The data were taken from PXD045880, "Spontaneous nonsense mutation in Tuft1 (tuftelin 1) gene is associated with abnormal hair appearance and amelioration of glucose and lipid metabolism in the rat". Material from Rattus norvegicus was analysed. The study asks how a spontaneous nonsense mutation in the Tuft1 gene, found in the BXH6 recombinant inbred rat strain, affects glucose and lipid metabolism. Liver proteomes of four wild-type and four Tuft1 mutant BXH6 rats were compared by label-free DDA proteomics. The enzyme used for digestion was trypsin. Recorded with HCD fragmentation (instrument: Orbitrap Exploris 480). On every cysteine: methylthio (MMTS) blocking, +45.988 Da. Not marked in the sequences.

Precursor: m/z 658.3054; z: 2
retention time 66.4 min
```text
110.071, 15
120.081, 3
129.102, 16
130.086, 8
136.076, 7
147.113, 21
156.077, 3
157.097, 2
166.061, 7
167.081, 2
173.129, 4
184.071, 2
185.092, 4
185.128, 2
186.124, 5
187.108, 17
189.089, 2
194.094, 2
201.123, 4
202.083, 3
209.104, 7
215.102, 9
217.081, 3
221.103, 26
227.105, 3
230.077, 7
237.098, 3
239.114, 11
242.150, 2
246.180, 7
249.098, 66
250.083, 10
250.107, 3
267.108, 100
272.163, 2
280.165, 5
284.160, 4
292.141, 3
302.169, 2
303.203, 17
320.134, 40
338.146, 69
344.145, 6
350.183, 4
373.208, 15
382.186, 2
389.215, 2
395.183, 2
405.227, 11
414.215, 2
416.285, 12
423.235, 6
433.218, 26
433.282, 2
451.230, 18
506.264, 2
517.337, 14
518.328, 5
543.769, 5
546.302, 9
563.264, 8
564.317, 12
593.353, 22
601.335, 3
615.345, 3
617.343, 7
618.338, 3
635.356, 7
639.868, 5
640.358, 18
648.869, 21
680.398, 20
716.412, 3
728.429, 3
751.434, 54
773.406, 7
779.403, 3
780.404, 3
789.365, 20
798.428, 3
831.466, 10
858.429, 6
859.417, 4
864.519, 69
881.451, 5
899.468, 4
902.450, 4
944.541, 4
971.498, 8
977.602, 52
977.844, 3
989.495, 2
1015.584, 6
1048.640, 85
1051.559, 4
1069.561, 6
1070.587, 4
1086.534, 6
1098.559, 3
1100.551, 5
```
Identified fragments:
147.113 y1 +K
246.180 y2 +V
395.183 y3 +C
563.264 y5 +PA
789.365 y7 +PE
902.450 y8 +L
1086.534 y10 +PS
543.769 y10^2+
230.077 b2 +ND
129.102 y1-18
130.086 y1-17
338.146 y6-17^2+
202.083 a2
Possible peptides: {"NDPSLPEPACVK": "fairly high, 90%"}
Modifications: only the fixed ones; Elemental formula: C55H90N14O19S2; Precursor error: +1.1 ppm; Intensity explained: 15%; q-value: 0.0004
Likely co-fragmented peptide: EHALLAYTLGVK (2+), giving b2 267.108, y3 303.203, y4 416.285, b4 451.230, y5 517.337, b5 564.317, b6 635.356, y6 680.398, y7 751.434, y8 864.519, b8 899.468, y9 977.602, y10 1048.640